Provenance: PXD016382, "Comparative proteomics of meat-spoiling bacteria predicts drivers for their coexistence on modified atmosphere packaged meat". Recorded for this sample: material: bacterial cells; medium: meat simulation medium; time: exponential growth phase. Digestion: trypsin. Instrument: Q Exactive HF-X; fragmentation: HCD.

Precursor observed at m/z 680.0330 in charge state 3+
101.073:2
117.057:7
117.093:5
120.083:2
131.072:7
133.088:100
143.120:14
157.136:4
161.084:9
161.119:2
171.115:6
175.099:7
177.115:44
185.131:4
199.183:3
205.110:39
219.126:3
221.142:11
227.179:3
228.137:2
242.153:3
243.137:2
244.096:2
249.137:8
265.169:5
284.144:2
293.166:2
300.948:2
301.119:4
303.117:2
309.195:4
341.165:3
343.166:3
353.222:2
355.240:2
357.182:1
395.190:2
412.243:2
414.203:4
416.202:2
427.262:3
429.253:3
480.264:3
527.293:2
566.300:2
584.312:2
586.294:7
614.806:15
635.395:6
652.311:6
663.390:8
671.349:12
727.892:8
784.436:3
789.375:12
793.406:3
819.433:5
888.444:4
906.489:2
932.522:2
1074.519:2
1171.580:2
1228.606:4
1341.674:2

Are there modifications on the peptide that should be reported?
None.

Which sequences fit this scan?
GLGDQLIIGPWVHGDFSAR
Confidence: confident, 99%

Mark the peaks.
614.806  y(11)²⁺
143.120  a(2)
671.349  y(12)²⁺
789.375  y(7)
727.892  y(13)²⁺
586.294  y(10)²⁺
171.115  b(2)
652.311  y(6)
301.119  internal GDQ
1228.606  y(11)
414.203  internal LGDQ
888.444  y(8)
343.166  b(4)
341.165  internal GPW
480.264  y(4)
784.436  y(14)²⁺
584.312  b(6)
395.190  y(7)²⁺
101.073  immonium Q
355.240  internal QLI
228.137  b(3)
1171.580  y(10)
566.300  b(6)-H2O
120.083  immonium F
1074.519  y(9)
357.182  internal DQL

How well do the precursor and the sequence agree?
Taking 680.0217 as the calculated m/z, the error equals +16.6 ppm.

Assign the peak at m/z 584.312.
m/z 584.312 corresponds to b(6), i.e. the first 6 residues (GLGDQL), charge 1+.